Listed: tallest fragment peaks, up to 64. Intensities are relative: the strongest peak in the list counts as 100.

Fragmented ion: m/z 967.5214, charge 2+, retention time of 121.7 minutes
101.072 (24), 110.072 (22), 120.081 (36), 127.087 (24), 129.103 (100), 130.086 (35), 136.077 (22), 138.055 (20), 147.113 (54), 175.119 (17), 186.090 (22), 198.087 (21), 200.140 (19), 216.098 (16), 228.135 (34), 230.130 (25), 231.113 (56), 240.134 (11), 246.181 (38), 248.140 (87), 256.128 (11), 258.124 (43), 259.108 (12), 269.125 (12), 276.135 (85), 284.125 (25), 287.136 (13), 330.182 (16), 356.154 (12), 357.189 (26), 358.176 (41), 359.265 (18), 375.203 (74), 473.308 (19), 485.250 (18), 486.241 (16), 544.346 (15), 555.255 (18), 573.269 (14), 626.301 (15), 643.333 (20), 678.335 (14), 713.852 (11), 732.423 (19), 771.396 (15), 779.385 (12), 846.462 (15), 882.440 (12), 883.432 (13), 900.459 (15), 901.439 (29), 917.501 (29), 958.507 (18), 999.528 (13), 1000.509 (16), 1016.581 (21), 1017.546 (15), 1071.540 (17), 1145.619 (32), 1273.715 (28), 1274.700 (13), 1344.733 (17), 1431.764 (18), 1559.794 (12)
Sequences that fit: {"QFVQSAKEVANSTANLVK": "99%"}
Mods: none
Chemical formula: C84H140N24O28
Monoisotopic mass: 1933.0269 Da
Precursor error: +0.7 ppm
Source protein: Talin-1 (TLN1, Q9Y490)
Position in protein: 1524-1541
Residues whose order the peaks leave open: Q1-F2, S12-T13
Assignments: 147.11 = y1, 246.18 = y2, 359.27 = y3, 473.31 = y4, 544.35 = y5, 732.42 = y7, 846.46 = y8, 917.50 = y9, 1016.58 = y10, 1145.62 = y11, 1273.72 = y12, 1344.73 = y13, 1431.76 = y14, 276.14 = b2, 375.20 = b3, 1017.55 = b9, 129.10 = y1-H2O, 130.09 = y1-NH3, 258.12 = b2-H2O, 259.11 = b2-NH3, 357.19 = b3-H2O, 358.18 = b3-NH3, 485.25 = b4-H2O, 486.24 = b4-NH3, 573.27 = b5-NH3, 900.46 = b8-H2O, 901.44 = b8-NH3, 999.53 = b9-H2O, 1000.51 = b9-NH3, 1071.54 = b10-NH3, 779.39 = b15-H2O++, 101.07 = a1, 248.14 = a2, 958.51 = parent-H2O++, 198.09 = int(QS-H2O), 200.14 = int(AK), 216.10 = int(QS), 228.14 = int(VQ), 269.13 = int(QSA-H2O), 287.14 = int(QSA), 120.08 = imm. F

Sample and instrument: The biological source of the sample is Homo sapiens. Recorded for this sample: material: peripheral blood mononuclear cells; treatment: inflammatory stimulation; extract: cytoplasmic protein fraction; method: Q Exactive, shotgun LC-MS/MS. The enzyme used for digestion was trypsin. These are HCD spectra.